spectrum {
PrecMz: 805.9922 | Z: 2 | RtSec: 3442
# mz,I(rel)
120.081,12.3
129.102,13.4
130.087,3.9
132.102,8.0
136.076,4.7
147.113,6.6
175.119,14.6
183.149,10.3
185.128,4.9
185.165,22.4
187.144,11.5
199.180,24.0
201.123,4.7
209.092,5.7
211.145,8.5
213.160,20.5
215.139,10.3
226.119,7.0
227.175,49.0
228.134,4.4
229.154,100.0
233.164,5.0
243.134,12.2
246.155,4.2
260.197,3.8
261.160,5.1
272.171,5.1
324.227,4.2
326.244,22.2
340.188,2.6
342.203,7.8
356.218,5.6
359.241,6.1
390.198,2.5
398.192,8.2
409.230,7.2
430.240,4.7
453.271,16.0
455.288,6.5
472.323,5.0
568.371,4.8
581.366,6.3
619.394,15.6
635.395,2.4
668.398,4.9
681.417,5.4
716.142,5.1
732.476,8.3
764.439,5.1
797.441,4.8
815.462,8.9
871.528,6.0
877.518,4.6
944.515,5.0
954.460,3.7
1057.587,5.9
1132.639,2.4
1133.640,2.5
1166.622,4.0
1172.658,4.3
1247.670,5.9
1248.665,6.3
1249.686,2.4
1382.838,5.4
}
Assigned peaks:
120.081	F immonium
132.102	y1
185.165	internal-LV-CO
199.180	a2
211.145	y2-H2O
213.160	internal-LV
215.139	internal-LE-CO
227.175	b2
229.154	y2
243.134	internal-LE
324.227	internal-PII
326.244	b3
340.188	y3-H2O
342.203	internal-VLE
356.218	internal-IIE
453.271	y4-H2O
455.288	internal-LVLE
568.371	b5
681.417	y6
1172.658	y10
1382.838	b12
Candidates, best first: {"LLVLEFSKPIIEPL": "very high"}
Modifications: none
Monoisotopic mass: 1609.9695 Da
Mass error: +0.2 ppm
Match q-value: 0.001
Cleavage: one end was not made by the enzyme

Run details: Sample from Salmonella enterica subsp. enterica serovar Cerro. Pull-down of proteins from Salmonella enterica serovar Cerro 87 lysate using biotinylated DNA probes with or without phosphorothioate (PT) modification. The design compares proteins bound to the PT-modified probe (B12) with those bound to the non-PT probe (B34), which has the same sequence. Sample conditions: strain: Cerro 87; material: cell lysate pull-down; medium: LB; treatment: PT-modified DNA probe B12 pull-down. The proteins underwent trypsin digestion. Analysis was carried out on Q Exactive.